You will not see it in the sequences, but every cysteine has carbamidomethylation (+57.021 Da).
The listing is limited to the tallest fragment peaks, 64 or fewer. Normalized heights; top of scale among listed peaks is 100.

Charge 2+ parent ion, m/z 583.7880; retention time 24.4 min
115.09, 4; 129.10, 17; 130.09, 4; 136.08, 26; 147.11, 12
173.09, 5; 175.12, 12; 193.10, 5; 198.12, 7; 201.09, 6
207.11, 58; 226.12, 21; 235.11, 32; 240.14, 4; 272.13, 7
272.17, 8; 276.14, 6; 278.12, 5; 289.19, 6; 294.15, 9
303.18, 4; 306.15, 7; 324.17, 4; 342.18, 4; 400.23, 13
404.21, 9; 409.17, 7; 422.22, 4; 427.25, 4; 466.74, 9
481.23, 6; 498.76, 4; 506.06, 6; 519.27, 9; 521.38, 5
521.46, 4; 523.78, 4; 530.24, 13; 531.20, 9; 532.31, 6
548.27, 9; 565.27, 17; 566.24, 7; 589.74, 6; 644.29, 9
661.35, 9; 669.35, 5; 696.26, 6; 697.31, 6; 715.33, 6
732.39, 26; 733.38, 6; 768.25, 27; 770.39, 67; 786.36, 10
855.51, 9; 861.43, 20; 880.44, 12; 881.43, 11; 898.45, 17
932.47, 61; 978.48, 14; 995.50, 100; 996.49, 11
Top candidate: AYAEAEKDAAK (confidence 99%)
Modified residues: none
Formula: C50H79N13O19
Precursor mass error: -0.1 ppm
Backbone bonds with an ion: 9 of 10
Precursor neutral mass: 1165.561 Da
Order not fixed by the main ion series: none
Peak annotations: y1 147.11, y3 289.19, y4 404.21, y5 532.31, y6 661.35, y7 732.39, y8 861.43, y9 932.47, y9++ 466.74, y10++ 548.27, b2 235.11, b3 306.15, y1-H2O 129.10, y1-NH3 130.09, y8-H2O++ 422.22, a2 207.11, int. AEA 272.13, imm Y 136.08

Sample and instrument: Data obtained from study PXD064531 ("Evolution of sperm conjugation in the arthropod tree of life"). Sample conditions: organism: Cuerna striata; material: spermatostyles (pooled from several males); extract: SDS-PAGE gel slice, in-gel tryptic digest; fraction: gel slice 2. Proteins were subjected to digestion with trypsin. The experiment used Orbitrap Fusion Lumos as its mass spectrometer.